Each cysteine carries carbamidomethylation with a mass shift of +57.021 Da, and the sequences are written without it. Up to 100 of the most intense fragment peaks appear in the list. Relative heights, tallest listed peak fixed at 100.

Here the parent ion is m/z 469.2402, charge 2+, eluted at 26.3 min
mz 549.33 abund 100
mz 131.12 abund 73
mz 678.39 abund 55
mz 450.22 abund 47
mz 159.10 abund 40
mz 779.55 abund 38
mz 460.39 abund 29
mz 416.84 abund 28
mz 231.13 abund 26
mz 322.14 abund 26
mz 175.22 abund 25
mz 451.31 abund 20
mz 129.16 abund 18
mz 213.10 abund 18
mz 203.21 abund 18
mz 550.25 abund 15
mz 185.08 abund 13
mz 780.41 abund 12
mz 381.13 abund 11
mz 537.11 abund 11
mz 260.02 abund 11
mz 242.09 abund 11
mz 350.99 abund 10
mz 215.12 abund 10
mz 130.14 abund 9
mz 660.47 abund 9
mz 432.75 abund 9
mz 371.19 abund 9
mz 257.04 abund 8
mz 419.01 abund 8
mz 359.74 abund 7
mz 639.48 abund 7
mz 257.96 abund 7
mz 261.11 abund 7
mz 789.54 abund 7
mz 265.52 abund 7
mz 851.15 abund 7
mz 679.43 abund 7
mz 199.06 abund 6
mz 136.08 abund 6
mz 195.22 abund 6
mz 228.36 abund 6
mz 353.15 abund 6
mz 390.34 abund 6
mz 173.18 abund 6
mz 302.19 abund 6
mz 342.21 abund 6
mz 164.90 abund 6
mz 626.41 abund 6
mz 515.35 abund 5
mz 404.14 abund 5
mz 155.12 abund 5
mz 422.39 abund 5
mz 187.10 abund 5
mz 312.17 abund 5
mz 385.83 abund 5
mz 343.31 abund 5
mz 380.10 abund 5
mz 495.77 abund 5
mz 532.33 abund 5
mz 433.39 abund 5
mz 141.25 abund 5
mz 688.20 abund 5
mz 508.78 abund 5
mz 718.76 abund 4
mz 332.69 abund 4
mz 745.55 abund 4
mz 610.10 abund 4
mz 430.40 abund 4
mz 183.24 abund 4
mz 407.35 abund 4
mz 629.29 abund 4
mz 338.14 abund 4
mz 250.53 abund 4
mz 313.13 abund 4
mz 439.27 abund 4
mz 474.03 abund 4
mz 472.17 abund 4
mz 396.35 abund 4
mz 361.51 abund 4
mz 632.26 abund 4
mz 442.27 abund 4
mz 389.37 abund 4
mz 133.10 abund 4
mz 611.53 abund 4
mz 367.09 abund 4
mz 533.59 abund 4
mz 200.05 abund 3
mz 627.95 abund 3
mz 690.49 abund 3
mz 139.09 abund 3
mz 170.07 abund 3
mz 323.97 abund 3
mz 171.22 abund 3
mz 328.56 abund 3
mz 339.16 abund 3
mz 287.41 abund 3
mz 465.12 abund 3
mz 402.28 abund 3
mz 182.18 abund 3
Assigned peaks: 175.22 -> y1 +R, 322.14 -> y2 +F, 450.22 -> y3 +Q, 549.33 -> y4 +V, 678.39 -> y5 +E, 779.55 -> y6 +T, 159.10 -> b2 +SA, 260.02 -> b3 +T, 416.84 -> y7-H2O(2+), 242.09 -> b3-H2O, 371.19 -> b4-H2O, 131.12 -> a2, 460.39 -> precursor-H2O(2+), 550.25 -> y4 13C, 679.43 -> y5 13C, 780.41 -> y6 13C
Best candidate: SATEVQFR
ID confidence: high, 99%
Not ruled out: -
Chemical formula: C40H64N12O14 | Calculated mass: 936.4665 Da | Matched intensity: 50% | Backbone bonds with an ion: 6 of 7 | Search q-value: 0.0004 | Observed mass: 936.466 Da

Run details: Organism of origin: Methylorubrum extorquens PA1. Recorded for this sample: strain: PA1; material: bacterial cells; setting: in planta (Arabidopsis thaliana phyllosphere). enzyme=trypsin. Measured on Orbitrap Fusion (HCD). Fragment masses are of low resolution, good to about 0.5 m/z.